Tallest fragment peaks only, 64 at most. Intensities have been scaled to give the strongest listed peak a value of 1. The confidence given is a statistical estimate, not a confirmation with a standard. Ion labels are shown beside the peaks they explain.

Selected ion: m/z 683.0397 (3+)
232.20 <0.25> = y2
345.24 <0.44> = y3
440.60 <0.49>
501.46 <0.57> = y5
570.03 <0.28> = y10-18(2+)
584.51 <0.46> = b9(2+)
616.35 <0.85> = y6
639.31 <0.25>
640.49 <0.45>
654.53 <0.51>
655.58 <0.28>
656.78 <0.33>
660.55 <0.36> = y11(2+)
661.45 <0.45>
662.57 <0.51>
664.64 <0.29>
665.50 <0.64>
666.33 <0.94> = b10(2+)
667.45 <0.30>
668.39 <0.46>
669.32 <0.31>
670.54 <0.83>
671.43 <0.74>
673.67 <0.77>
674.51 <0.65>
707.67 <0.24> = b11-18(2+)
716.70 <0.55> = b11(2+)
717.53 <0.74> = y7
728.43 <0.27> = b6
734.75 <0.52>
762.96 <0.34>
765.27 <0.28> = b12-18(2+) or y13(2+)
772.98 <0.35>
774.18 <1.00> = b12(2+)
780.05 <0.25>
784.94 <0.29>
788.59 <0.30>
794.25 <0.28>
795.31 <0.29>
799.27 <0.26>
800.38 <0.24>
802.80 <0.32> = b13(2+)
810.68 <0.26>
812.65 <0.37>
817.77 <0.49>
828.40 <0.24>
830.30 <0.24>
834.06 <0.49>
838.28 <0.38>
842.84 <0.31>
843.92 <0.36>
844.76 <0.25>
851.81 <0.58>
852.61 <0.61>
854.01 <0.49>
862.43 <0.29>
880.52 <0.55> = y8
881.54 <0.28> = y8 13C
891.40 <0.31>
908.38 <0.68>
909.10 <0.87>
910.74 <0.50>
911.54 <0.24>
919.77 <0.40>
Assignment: LIKYPIYFEYTDGVIGR [99%]
Modifications: none | Molecular formula: C99H147N21O26 | Matched intensity: 30% | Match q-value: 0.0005 | Neutral mass: 2046.097 Da | Order not fixed by the main ion series: L1-I6, Y7-E9, G16-R17

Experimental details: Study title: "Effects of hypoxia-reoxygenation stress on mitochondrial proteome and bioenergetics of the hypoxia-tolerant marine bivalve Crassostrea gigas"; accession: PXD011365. Sample from Magallana gigas. Conditions of this sample: material: gill mitochondria. The protease here was trypsin. MS/MS fragmentation: CID. Fragment tolerance: 0.5 m/z.